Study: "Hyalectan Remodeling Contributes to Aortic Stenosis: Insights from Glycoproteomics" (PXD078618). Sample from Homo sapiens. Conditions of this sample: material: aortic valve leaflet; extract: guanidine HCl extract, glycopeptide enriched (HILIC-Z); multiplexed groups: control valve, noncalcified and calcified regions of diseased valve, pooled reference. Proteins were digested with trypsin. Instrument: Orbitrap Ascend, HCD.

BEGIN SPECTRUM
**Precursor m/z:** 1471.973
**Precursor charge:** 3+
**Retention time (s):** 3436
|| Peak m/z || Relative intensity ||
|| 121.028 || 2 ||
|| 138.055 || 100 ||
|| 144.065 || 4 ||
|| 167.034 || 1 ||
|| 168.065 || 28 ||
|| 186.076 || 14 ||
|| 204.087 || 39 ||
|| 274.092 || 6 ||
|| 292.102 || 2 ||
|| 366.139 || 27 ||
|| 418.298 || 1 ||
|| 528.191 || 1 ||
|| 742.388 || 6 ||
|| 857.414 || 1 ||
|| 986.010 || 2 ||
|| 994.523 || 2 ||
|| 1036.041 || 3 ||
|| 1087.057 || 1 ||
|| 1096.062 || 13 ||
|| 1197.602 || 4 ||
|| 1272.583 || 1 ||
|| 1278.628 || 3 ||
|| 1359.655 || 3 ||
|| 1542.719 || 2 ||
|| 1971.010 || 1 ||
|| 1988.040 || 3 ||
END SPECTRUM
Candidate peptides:
1. (+304.21)-LANLTQGEDQYYLR plus an N-glycan near 2426 Da; its composition is open (good, 90%)
Precursor neutral mass: 4412.897 Da
Interpreted peaks:
742.39  y5
857.41  y6
1272.58  y10
418.30  b1
138.06  oxonium HexNAc fragment
144.07  oxonium HexNAc fragment
168.07  oxonium HexNAc-2H2O
186.08  oxonium HexNAc-H2O
204.09  oxonium HexNAc
366.14  oxonium HexHexNAc
528.19  oxonium Hex2HexNAc
994.52  Y0++
1096.06  Y1++
1197.60  Y2++
1278.63  Y3++
1359.66  Y4++
1988.04  Y0